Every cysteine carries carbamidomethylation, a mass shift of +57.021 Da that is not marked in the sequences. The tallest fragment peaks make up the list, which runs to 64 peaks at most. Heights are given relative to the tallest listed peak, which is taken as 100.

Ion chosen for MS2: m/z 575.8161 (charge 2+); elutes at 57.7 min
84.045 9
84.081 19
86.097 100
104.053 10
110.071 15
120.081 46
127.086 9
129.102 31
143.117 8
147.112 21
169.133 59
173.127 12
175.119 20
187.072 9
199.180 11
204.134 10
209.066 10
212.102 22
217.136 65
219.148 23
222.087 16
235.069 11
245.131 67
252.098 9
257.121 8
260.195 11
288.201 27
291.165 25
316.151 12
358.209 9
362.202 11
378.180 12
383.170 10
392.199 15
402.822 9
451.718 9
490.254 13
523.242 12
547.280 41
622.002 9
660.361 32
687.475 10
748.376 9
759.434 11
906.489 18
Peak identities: 84.081 is K-NH3 immonium, 86.097 is L/I immonium, 104.053 is M immonium, 120.081 is F immonium, 129.102 is y1-H2O, 147.112 is y1, 204.134 is y2, 217.136 is a2, 245.131 is b2, 257.121 is internal-GGAA, 291.165 is y3, 362.202 is y4, 378.180 is internal-MFV, 392.199 is b3, 490.254 is y6, 547.280 is y7, 660.361 is y8, 759.434 is y9, 906.489 is y10
Sequence: IMFVLGGAASGK
Certainty: 99%
Lower-ranked matches: none
Modified residues: none; Formula: C52H87N13O14S; Monoisotopic mass: 1149.6216 Da; Mass error: -3.4 ppm; Organism: Nitrospira moscoviensis

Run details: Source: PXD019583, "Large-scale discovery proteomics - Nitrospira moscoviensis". Source species: Nitrospira moscoviensis. Conditions of this sample: run type: fraction series; strain: M-1; genome: NZ_CP011801.1; material: cells; medium: NOB mineral salts medium with nitrite; setting: membrane bioreactor, steady state; extract: soluble protein fraction, high pH reversed-phase fractionated; fraction: high pH fraction 7. Peptides were produced with trypsin as the protease. Spectra were acquired on Q Exactive.